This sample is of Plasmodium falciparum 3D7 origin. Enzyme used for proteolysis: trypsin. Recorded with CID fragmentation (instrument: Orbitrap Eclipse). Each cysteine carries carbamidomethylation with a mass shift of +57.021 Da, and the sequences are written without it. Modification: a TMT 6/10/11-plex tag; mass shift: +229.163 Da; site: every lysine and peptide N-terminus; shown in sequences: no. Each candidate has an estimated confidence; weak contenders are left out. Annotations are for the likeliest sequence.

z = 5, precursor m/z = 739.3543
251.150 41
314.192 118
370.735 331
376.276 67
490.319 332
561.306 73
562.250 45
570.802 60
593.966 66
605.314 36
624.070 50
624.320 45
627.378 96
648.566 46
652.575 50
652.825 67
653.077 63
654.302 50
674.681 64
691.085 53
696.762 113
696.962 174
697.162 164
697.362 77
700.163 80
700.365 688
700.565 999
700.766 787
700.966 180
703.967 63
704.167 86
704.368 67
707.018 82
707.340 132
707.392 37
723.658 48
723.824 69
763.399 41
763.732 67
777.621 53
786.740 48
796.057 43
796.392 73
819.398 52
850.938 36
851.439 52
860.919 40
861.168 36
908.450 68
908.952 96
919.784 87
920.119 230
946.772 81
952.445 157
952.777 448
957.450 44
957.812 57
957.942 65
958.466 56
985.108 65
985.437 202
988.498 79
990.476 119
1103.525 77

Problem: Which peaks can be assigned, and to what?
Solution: 376.28 -> y_1 +K; 490.32 -> y_2 +N; 627.38 -> y_3 +H; 314.19 -> y_3^2; 370.74 -> y_4^2 +I; 570.80 -> y_8^2; 654.30 -> y_9^2 +S(ph); 593.97 -> y_11^3 +KD; 562.25 -> b_3 +CGD; 988.50 -> b_7; 1103.53 -> b_8 +D; 796.06 -> b_15^3; 985.11 -> b_20^3; 605.31 -> y_9-98^2; 850.94 -> b_12-98^2; 908.45 -> b_13-98^2; 796.39 -> b_15^3 13C; 851.44 -> b_12-98^2 13C; 908.95 -> b_13-98^2 13C; 985.44 -> b_20^3 13C

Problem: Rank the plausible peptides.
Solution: CGDVIVDDKNGS(ph)DKDS(ph)GNNDIHNK (confidence 99%)

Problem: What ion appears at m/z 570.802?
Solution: m/z 570.802 is y_8^2: the last 8 residues (GNNDIHNK), charge 2+.